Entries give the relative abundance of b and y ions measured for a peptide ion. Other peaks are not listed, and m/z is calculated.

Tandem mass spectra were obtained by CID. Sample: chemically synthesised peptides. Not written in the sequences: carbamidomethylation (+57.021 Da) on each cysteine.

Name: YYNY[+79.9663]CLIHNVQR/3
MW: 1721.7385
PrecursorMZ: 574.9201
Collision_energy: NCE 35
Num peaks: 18
175.119 1 y1
303.178 1 y2
327.134 10 b2
383.720 1 y6++
402.246 1 y3
440.262 1 y7++
441.177 2 b3
516.289 4 y4
520.277 9 y8++
604.236 2 b8++
641.792 14 y9++
653.348 6 y5
661.257 2 b9++
684.207 1 b4
698.813 100 y10++
766.432 1 y6
780.345 21 y11++
957.321 1 b6

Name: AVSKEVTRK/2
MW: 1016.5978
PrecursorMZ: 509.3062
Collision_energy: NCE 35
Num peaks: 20
147.113 2 y1
171.113 10 b2
258.145 6 b3
303.214 3 y2
307.679 1 b6++
358.203 2 b7++
380.737 13 y6++
386.240 9 b4
404.262 16 y3
424.253 100 y7++
436.253 47 b8++
473.788 19 y8++
503.330 35 y4
515.282 7 b5
614.351 18 b6
632.373 73 y5
715.398 4 b7
760.468 10 y6
847.500 30 y7
871.500 17 b8

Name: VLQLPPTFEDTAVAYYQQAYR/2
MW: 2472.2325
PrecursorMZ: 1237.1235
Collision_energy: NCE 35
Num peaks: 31
409.219 1 y3
454.302 4 b4
537.278 4 y4
648.408 1 b6
665.337 4 y5
749.456 4 b7
789.365 1 y13++
828.400 12 y6
862.899 2 y14++
896.524 3 b8
961.950 3 y16++
991.463 16 y7
1010.476 100 y17++
1025.567 2 b9
1062.500 20 y8
1067.018 18 y18++
1131.047 5 y19++
1140.594 3 b10
1161.569 11 y9
1187.589 2 y20++
1312.678 4 b12
1333.654 13 y11
1411.747 9 b13
1448.680 4 y12
1482.784 6 b14
1577.723 8 y13
1645.847 5 b15
1724.792 4 y14
1808.911 2 b16
1922.892 5 y16
1936.969 1 b17

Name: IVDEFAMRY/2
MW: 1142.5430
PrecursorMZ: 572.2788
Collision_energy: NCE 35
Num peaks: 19
182.081 7 y1
213.160 22 b2
328.187 10 b3
338.182 15 y2
344.168 2 y5++
457.229 12 b4
466.203 2 y7++
469.223 20 y3
481.742 50 b8++
515.737 2 y8++
540.260 33 y4
604.298 10 b5
675.335 9 b6
687.328 30 y5
806.375 7 b7
816.371 14 y6
931.398 100 y7
962.476 25 b8
1030.466 5 y8

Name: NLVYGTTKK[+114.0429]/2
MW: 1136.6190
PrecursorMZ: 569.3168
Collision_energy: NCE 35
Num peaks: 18
228.134 30 b2
261.156 17 y1
296.177 8 y4++
327.203 54 b3
389.251 8 y2
406.219 16 y6++
439.243 8 b8++
455.753 41 y7++
490.298 57 y3
512.295 100 y8++
547.287 78 b5
591.346 14 y4
648.367 48 y5
749.383 8 b7
811.431 92 y6
877.478 9 b8
910.499 36 y7
1023.583 3 y8

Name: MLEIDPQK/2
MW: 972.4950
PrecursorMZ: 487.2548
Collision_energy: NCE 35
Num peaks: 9
245.132 32 b2
372.224 30 y3
374.174 19 b3
421.735 4 y7++
600.335 25 y5
602.285 17 b5
729.378 100 y6
827.397 4 b7
842.462 14 y7

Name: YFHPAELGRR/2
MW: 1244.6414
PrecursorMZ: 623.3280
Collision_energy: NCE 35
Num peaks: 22
351.206 8 y6++
373.169 8 b6++
388.242 8 y3
399.733 35 y7++
429.711 12 b7++
448.198 92 b3
458.222 8 b8++
468.262 77 y8++
501.326 58 y4
536.272 15 b9++
541.796 54 y9++
545.251 8 b4
616.288 23 b5
630.368 4 y5
701.405 12 y6
745.330 46 b6
798.458 100 y7
858.414 8 b7
915.436 8 b8
935.517 8 y8
1071.537 50 b9
1082.585 8 y9

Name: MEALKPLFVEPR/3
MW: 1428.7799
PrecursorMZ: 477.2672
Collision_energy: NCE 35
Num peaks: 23
175.119 2 y1
250.645 2 y4++
261.090 22 b2
272.172 17 y2
324.179 2 y5++
332.127 6 b3
392.225 2 b7++
401.214 8 y3
429.248 4 y7++
445.212 5 b4
465.760 21 b8++
493.295 8 y8++
500.283 11 y4
515.294 3 b9++
549.837 12 y9++
573.307 1 b5
579.815 3 b10++
585.356 100 y10++
647.351 3 y5
649.877 39 y11++
783.443 2 b7
857.488 8 y7
930.512 3 b8

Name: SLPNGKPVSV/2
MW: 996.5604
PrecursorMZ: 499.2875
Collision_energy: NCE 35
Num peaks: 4
201.123 2 b2
399.229 100 y8++
793.457 1 b8
797.452 7 y8

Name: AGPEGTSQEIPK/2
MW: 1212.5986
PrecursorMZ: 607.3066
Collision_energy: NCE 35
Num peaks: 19
226.119 6 b3
244.166 30 y2
355.161 8 b4
357.250 6 y3
412.183 3 b5
486.292 4 y4
513.230 10 b6
543.277 100 y10++
571.788 6 y11++
600.262 2 b7
614.351 2 y5
701.383 14 y6
728.321 2 b8
802.430 11 y7
857.364 7 b9
859.452 30 y8
970.448 59 b10
988.495 2 y9
1067.500 2 b11

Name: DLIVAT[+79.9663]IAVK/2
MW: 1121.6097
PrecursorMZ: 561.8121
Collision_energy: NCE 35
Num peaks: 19
229.118 31 b2
246.181 15 y2
306.162 2 y5++
317.218 22 y3
342.202 45 b3
391.215 3 y7++
430.302 11 y4
441.271 27 b4
447.757 38 y8++
504.299 100 y9++
512.308 100 b5
611.316 12 y5
682.354 51 y6
693.322 4 b6
781.422 87 y7
806.406 8 b7
877.443 14 b8
894.506 29 y8
976.511 22 b9